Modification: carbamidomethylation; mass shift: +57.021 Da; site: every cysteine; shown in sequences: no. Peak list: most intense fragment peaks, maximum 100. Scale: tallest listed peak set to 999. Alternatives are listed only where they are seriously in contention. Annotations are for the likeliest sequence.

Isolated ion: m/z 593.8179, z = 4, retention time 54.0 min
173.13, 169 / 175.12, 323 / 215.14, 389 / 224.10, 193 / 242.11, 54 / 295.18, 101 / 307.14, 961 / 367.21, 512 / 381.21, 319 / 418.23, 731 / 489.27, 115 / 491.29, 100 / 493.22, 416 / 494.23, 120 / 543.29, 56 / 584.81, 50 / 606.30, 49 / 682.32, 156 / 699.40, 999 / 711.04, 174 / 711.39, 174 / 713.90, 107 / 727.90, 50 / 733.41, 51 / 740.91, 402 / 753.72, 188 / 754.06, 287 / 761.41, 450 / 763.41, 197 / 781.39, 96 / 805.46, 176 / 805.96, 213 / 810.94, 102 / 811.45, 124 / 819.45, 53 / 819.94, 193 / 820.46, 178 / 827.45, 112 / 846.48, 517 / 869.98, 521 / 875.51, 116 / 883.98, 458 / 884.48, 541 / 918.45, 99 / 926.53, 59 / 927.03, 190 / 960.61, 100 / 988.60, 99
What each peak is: y2 +CK = 307.14 | y3 +W = 493.22 | y4 +I = 606.30 | y7 +PSQ = 918.45 | y12²⁺ = 740.91 | y18³⁺ = 753.72 | b6 = 761.41 | b6²⁺ = 381.21 | b12²⁺ = 727.90 | b14²⁺ +PS = 819.94 | b15²⁺ +Q = 883.98 | b14-H2O²⁺ = 810.94 | a2 = 215.14 | y18³⁺ iso1 = 754.06 | b15²⁺ iso1 = 884.48
Suggested sequence: LEQRPHMPVRPIPSQIWCK, 0.90
PTMs: only the fixed ones | Formula: C106H170N32O26S2 | Precursor mass error: +0.8 ppm | Bond coverage: 8 of 18 | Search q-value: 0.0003

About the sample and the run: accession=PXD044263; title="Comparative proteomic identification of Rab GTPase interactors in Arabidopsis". The material is from Arabidopsis thaliana. The sample: strain: Col-0; material: roots; treatment: naphthyl acetic acid; dose: 5 µM; time: 3 days after treatment (17 days growth); medium: 0.3x Murashige and Skoog, 1% sucrose, liquid; extract: anti-GFP co-immunoprecipitation of crosslinked microsomes. The proteins had been digested by trypsin. Note that the instrument was Q Exactive.